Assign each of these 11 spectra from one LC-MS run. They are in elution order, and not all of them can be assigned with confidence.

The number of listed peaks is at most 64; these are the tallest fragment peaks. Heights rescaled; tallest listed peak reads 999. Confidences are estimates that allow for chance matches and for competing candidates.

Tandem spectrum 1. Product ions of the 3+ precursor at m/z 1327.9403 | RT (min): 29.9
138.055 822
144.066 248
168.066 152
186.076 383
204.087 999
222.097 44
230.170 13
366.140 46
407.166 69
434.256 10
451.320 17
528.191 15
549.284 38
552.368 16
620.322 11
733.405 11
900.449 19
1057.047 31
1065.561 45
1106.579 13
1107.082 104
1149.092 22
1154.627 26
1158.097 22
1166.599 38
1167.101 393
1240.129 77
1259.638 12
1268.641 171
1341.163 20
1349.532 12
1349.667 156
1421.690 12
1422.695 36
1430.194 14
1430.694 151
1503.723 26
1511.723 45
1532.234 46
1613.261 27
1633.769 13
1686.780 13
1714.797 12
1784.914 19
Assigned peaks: 138.055 is ox HexNAc fragment, 144.066 is ox HexNAc fragment, 168.066 is ox HexNAc-2H2O, 186.076 is ox HexNAc-H2O, 204.087 is ox HexNAc, 366.140 is ox HexHexNAc, 434.256 is b(1), 451.320 is y(1), 528.191 is ox Hex2HexNAc, 549.284 is b(2), 552.368 is y(2), 620.322 is b(3), 733.405 is b(4), 1065.561 is Y0²⁺, 1154.627 is y(7), 1167.101 is Y1²⁺, 1240.129 is Y1+Fuc²⁺, 1268.641 is Y2²⁺, 1349.667 is Y3²⁺, 1430.694 is Y4²⁺, 1511.723 is Y5²⁺
Candidates:
* [TMTpro]-EDALN[Glycan:HexNAc6Hex3Fuc1]ETRESETK[TMTpro] picked at isotope +1, probability 90%
Elemental formula: C148[13C]14H268N26[15N]4O83; Backbone bonds with an ion: 7 of 12; Taxon: Homo sapiens; Order not shown by the fragments: N5-E6, T7-E11

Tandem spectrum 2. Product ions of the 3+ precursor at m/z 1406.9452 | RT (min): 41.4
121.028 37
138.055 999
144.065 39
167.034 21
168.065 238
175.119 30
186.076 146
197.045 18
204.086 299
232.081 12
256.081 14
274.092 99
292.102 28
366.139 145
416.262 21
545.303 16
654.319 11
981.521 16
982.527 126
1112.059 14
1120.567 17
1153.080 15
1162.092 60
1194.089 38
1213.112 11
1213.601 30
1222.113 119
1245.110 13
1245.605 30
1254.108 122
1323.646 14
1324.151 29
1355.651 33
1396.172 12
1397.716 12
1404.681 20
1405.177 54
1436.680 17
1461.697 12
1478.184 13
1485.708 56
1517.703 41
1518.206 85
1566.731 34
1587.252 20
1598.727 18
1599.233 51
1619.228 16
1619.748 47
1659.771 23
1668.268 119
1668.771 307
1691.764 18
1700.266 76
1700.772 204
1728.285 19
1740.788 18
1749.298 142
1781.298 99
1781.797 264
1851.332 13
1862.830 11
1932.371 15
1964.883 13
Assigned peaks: 138.055 is ox HexNAc fragment, 144.065 is ox HexNAc fragment, 168.065 is ox HexNAc-2H2O, 175.119 is y(1), 186.076 is ox HexNAc-H2O, 204.086 is ox HexNAc, 274.092 is ox NeuAc-H2O, 292.102 is ox NeuAc, 366.139 is ox HexHexNAc, 416.262 is y(3), 545.303 is y(4), 982.527 is b(6), 1213.601 is b(8), 1254.108 is Y1²⁺, 1355.651 is Y2²⁺, 1397.716 is b(10), 1436.680 is Y3²⁺, 1517.703 is Y4²⁺, 1518.206 is Y4²⁺+i, 1598.727 is Y5²⁺, 1599.233 is Y5²⁺+i
Candidates:
* [TMTpro]-RGTFTDC[Carbamidomethyl]ALAN[Glycan:HexNAc4Hex5NeuAc1]M[Oxidation]TEQIR picked at isotope +1, probability 90%
Elemental formula: C162[13C]7H278N32[15N]2O85S2; Backbone bonds with an ion: 6 of 16; Taxon: Homo sapiens; Order not shown by the fragments: R1-D6, C7-A8, L9-A10, N11-T13, Q15-I16

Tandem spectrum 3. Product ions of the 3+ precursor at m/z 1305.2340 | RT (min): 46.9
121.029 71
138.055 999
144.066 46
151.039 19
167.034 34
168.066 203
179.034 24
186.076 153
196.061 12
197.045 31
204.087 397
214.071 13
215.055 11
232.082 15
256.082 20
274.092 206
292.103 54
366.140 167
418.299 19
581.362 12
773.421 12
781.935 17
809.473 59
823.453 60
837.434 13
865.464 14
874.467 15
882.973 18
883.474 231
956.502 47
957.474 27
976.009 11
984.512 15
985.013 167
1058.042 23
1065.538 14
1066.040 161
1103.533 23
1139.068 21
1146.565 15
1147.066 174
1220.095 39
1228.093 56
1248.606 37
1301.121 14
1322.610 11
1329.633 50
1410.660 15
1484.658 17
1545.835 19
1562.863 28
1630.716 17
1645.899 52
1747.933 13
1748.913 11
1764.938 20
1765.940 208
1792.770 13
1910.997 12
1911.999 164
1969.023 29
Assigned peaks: 138.055 is ox HexNAc fragment, 144.066 is ox HexNAc fragment, 168.066 is ox HexNAc-2H2O, 186.076 is ox HexNAc-H2O, 204.087 is ox HexNAc, 274.092 is ox NeuAc-H2O, 292.103 is ox NeuAc, 366.140 is ox HexHexNAc, 418.299 is b(1), 581.362 is b(2), 781.935 is Y0²⁺, 809.473 is b(4), 883.474 is Y1²⁺, 956.502 is Y1+Fuc²⁺, 985.013 is Y2²⁺, 1058.042 is Y2+Fuc²⁺, 1066.040 is Y3²⁺, 1147.066 is Y4²⁺, 1228.093 is Y5²⁺, 1562.863 is Y0, 1765.940 is Y1, 1911.999 is Y1+Fuc, 1969.023 is Y2
Candidates:
* [TMTpro]-LYLDHNN[Glycan:HexNAc4Hex5Fuc1NeuAc2]LTR, probability 90%
Elemental formula: C153[13C]7H258N24[15N]2O85; Backbone bonds with an ion: 3 of 9; Taxon: Homo sapiens; Order not shown by the fragments: L3-D4, H5-R10

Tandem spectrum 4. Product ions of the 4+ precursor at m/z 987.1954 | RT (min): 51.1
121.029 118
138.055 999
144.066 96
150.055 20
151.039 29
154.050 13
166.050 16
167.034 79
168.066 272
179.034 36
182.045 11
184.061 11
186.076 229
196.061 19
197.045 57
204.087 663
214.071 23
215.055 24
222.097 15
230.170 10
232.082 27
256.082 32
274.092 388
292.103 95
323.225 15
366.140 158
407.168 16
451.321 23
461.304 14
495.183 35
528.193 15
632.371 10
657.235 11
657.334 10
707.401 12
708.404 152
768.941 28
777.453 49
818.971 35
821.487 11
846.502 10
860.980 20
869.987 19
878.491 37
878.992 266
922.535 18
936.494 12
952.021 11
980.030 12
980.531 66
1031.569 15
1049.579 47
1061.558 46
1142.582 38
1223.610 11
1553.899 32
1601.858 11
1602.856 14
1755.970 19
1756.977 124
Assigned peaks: 138.055 is ox HexNAc fragment, 144.066 is ox HexNAc fragment, 168.066 is ox HexNAc-2H2O, 186.076 is ox HexNAc-H2O, 204.087 is ox HexNAc, 274.092 is ox NeuAc-H2O, 292.103 is ox NeuAc, 366.140 is ox HexHexNAc, 451.321 is y(1), 528.193 is ox Hex2HexNAc, 632.371 is b(4), 657.235 is ox HexHexNAcNeuAc, 708.404 is y(3), 777.453 is Y0²⁺, 821.487 is y(4), 846.502 is b(6), 878.992 is Y1²⁺, 922.535 is y(5), 952.021 is Y1+Fuc²⁺, 980.531 is Y2²⁺, 1061.558 is Y3²⁺, 1142.582 is Y4²⁺, 1223.610 is Y5²⁺, 1553.899 is Y0, 1756.977 is Y1
Candidates:
* [TMTpro]-GGN[Glycan:HexNAc5Hex4Fuc1NeuAc2]VTLPC[Carbamidomethyl]K[TMTpro], probability 90%
Elemental formula: C147[13C]14H267N21[15N]4O84S; Backbone bonds with an ion: 4 of 8; Taxon: Homo sapiens; Order not shown by the fragments: G1-V4, P7-C8

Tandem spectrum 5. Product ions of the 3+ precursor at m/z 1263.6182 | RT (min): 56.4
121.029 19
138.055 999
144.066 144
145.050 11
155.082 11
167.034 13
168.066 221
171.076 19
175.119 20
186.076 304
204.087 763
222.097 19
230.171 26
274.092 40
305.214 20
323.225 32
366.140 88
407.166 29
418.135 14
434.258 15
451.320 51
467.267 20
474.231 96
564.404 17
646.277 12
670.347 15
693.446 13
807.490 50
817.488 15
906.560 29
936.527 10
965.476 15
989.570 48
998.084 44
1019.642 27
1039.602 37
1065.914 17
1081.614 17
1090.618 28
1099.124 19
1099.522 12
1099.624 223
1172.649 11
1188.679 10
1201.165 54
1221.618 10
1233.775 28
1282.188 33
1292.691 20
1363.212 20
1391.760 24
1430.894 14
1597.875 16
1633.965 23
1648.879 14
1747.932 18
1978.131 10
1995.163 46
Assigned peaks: 138.055 is ox HexNAc fragment, 144.066 is ox HexNAc fragment, 168.066 is ox HexNAc-2H2O, 186.076 is ox HexNAc-H2O, 204.087 is ox HexNAc, 305.214 is whole tag, 366.140 is ox HexHexNAc, 434.258 is b(1), 451.320 is y(1), 564.404 is y(2), 693.446 is y(3), 807.490 is y(4), 906.560 is y(5), 998.084 is Y0²⁺, 1019.642 is y(6), 1099.624 is Y1²⁺, 1172.649 is Y1+Fuc²⁺, 1188.679 is b(8), 1201.165 is Y2²⁺, 1233.775 is y(8), 1282.188 is Y3²⁺, 1363.212 is Y4²⁺, 1995.163 is Y0
Candidates:
* [TMTpro]-EVNDTLLVNELK[TMTpro] plus an N-glycan near 1794 Da; its composition is open, probability 90%

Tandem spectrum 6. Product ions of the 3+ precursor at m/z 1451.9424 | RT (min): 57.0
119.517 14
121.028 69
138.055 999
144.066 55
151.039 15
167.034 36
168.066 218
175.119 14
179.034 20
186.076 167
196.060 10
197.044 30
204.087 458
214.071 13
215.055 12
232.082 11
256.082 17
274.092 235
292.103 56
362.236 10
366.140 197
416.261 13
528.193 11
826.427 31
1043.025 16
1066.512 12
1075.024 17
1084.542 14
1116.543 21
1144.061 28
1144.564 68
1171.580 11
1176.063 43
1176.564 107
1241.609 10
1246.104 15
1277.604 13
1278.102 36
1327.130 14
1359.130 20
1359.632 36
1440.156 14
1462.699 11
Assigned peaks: none made
Candidates: unknown

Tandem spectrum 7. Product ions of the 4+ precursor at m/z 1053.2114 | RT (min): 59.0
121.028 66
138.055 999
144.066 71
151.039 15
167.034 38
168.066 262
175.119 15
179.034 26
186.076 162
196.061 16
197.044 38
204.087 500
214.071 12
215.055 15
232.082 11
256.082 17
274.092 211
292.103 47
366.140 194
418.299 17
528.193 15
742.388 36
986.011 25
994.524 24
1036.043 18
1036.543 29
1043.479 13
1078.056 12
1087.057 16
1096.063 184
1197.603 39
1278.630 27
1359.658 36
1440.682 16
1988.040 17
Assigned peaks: 138.055 is ox HexNAc fragment, 144.066 is ox HexNAc fragment, 168.066 is ox HexNAc-2H2O, 175.119 is y(1), 186.076 is ox HexNAc-H2O, 204.087 is ox HexNAc, 274.092 is ox NeuAc-H2O, 292.103 is ox NeuAc, 366.140 is ox HexHexNAc, 418.299 is b(1), 528.193 is ox Hex2HexNAc, 742.388 is y(5), 994.524 is Y0²⁺, 1043.479 is y(8), 1096.063 is Y1²⁺, 1197.603 is Y2²⁺, 1278.630 is Y3²⁺, 1359.658 is Y4²⁺, 1440.682 is Y5²⁺, 1988.040 is Y0
Candidates:
* [TMTpro]-LANLTQGEDQYYLR plus an N-glycan near 2222 Da; its composition is open, probability 90%

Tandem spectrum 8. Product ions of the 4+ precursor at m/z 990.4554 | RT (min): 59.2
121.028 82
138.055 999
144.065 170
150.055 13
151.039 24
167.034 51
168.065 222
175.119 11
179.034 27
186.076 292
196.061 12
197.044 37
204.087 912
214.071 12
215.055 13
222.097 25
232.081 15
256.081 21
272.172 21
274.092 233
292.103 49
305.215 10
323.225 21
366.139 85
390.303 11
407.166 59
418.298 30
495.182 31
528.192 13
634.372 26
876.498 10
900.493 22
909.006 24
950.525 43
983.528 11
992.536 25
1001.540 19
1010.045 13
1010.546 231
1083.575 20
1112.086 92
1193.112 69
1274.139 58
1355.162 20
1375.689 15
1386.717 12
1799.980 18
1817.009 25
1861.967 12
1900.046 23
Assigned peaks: 138.055 is ox HexNAc fragment, 144.065 is ox HexNAc fragment, 168.065 is ox HexNAc-2H2O, 175.119 is y(1), 186.076 is ox HexNAc-H2O, 204.087 is ox HexNAc, 272.172 is y(2), 274.092 is ox NeuAc-H2O, 292.103 is ox NeuAc, 305.215 is whole tag, 366.139 is ox HexHexNAc, 390.303 is a(1), 418.298 is b(1), 528.192 is ox Hex2HexNAc, 634.372 is b(3), 876.498 is b(5), 909.006 is Y0²⁺, 1010.546 is Y1²⁺, 1083.575 is Y1+Fuc²⁺, 1112.086 is Y2²⁺, 1193.112 is Y3²⁺, 1274.139 is Y4²⁺, 1355.162 is Y5²⁺, 1817.009 is Y0
Candidates:
* [TMTpro]-ITDIEN[Glycan:HexNAc6Hex3Fuc1NeuAc1]GSLANIPR, probability 90%
Elemental formula: C155[13C]7H269N27[15N]2O83; Backbone bonds with an ion: 5 of 13; Taxon: Homo sapiens; Order not shown by the fragments: T2-D3, I4-E5, N6-I12

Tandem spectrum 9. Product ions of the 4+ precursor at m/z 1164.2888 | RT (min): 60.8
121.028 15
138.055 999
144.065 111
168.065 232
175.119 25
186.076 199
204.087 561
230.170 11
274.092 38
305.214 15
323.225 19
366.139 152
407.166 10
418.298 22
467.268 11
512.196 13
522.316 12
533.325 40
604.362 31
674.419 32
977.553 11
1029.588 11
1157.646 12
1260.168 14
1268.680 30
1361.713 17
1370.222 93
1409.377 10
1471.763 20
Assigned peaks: 138.055 is ox HexNAc fragment, 144.065 is ox HexNAc fragment, 168.065 is ox HexNAc-2H2O, 175.119 is y(1), 186.076 is ox HexNAc-H2O, 204.087 is ox HexNAc, 305.214 is whole tag, 366.139 is ox HexHexNAc, 418.298 is b(1), 512.196 is ox HexHexNAcFuc, 533.325 is b(2), 604.362 is b(3), 674.419 is y(6), 1029.588 is b(7), 1157.646 is b(8), 1268.680 is Y0²⁺, 1361.713 is y(12)-H2O, 1370.222 is Y1²⁺, 1471.763 is Y2²⁺
Candidates:
* [TMTpro]-LDAPTNLQFVNETDSTVLVR with an N-glycan of about 2118 Da, composition not settled, probability 90%

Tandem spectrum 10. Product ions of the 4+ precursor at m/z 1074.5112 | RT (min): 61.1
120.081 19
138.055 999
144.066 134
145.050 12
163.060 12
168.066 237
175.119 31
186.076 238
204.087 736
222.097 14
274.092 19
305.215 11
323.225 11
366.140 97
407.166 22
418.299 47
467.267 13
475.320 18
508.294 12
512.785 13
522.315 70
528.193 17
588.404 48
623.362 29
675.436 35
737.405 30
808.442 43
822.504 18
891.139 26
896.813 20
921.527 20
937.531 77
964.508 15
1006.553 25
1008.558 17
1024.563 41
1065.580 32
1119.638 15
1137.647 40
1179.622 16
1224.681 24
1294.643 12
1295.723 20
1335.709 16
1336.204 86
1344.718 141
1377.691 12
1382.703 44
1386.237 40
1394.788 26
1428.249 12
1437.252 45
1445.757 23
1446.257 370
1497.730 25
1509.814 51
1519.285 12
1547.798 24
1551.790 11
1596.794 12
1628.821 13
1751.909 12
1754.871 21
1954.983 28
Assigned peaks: none made
Candidates: unidentified

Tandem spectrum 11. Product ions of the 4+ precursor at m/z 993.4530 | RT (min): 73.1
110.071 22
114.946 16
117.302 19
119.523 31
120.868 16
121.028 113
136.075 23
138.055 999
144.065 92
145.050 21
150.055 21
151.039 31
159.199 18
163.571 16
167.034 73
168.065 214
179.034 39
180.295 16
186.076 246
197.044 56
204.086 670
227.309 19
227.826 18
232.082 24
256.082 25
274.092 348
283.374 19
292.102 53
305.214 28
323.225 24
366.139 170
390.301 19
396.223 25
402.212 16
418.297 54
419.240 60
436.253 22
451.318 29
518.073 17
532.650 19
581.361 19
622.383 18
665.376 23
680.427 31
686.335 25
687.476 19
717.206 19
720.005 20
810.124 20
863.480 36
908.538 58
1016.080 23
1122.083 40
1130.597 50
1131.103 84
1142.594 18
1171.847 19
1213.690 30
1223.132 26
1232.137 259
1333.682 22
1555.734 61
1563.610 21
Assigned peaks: 136.075 is imm Y, 138.055 is ox HexNAc fragment, 144.065 is ox HexNAc fragment, 168.065 is ox HexNAc-2H2O, 186.076 is ox HexNAc-H2O, 204.086 is ox HexNAc, 274.092 is ox NeuAc-H2O, 292.102 is ox NeuAc, 305.214 is whole tag, 366.139 is ox HexHexNAc, 390.301 is a(1), 402.212 is y(3)-NH3, 418.297 is b(1), 419.240 is y(3), 581.361 is b(2), 665.376 is y(5), 680.427 is b(3), 908.538 is b(5), 1130.597 is Y0²⁺, 1131.103 is Y0²⁺+i, 1232.137 is Y1²⁺, 1333.682 is Y2²⁺
Candidates:
* [TMTpro]-IYVLDGTQN[Glycan:HexNAc3Hex5NeuAc1]DTAFVFPR, probability 90%
Elemental formula: C163[13C]7H265N27[15N]2O78; Backbone bonds with an ion: 6 of 16; Taxon: Homo sapiens; Order not shown by the fragments: L4-D5, G6-A12, F13-V14, F15-R17

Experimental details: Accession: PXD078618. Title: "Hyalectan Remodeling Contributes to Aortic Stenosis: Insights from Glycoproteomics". The sample derives from Homo sapiens. Sample conditions: material: aortic valve leaflet; extract: guanidine HCl extract, glycopeptide enriched (HILIC-Z); multiplexed groups: control valve, noncalcified and calcified regions of diseased valve, pooled reference. The peptides come from proteins digested with trypsin. Data were collected with HCD fragmentation on Orbitrap Ascend.